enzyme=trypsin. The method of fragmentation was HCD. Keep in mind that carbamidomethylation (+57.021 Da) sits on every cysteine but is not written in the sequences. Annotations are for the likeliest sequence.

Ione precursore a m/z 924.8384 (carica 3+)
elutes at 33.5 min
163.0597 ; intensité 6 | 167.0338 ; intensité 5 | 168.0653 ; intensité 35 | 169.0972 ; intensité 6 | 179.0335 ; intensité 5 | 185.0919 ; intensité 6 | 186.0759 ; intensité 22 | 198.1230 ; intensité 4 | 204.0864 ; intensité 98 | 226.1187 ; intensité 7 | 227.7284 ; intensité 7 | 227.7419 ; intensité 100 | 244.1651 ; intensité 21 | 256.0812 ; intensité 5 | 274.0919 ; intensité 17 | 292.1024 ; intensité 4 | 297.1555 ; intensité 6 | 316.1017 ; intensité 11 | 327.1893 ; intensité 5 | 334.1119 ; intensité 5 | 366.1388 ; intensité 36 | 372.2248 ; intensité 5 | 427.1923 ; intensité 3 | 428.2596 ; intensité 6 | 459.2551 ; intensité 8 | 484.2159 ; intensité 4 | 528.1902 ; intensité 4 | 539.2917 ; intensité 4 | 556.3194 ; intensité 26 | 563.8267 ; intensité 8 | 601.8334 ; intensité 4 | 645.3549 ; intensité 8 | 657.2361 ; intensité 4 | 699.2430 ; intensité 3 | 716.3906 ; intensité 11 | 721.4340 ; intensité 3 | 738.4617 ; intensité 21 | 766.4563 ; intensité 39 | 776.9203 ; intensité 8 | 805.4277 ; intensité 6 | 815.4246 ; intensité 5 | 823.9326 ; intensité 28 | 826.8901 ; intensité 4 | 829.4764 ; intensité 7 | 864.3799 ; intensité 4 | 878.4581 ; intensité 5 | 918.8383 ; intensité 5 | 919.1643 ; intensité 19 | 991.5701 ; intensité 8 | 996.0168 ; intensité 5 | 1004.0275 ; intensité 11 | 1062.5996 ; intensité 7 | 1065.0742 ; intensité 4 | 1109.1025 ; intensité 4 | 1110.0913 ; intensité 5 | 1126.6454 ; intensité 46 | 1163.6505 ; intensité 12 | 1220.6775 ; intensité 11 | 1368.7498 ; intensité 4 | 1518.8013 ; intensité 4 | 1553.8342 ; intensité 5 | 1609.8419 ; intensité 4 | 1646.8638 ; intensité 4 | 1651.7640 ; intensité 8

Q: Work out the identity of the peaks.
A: 185.09 (int. PS), 198.12 (int. QP-28), 226.12 (int. QP), 244.17 (y2), 297.16 (int. PQA), 327.19 (b6^2), 372.22 (y3), 427.19 (int. PSNQ), 428.26 (b4), 459.26 (y4), 539.29 (b5-17), 556.32 (b5), 563.83 (y11^2), 601.83 (b12-18^2), 645.35 (y6), 716.39 (y7), 738.46 (a7), 766.46 (b7), 776.92 (y15^2), 805.43 (y16^2), 815.42 (b16-17^2), 823.93 (b16^2), 829.48 (y8), 918.84 (prec-18^3), 919.16 (prec-17^3), 991.57 (b9), 1004.03 (y20^2), 1062.60 (b10), 1109.10 (y22^2), 1126.65 (y11), 1163.65 (b11), 1220.68 (b12), 1368.75 (y13), 1518.80 (b15), 1609.84 (y16), 1646.86 (b16)

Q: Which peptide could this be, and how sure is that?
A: RATVQPLPQATGPSNQPSLLASVSQPK, 99%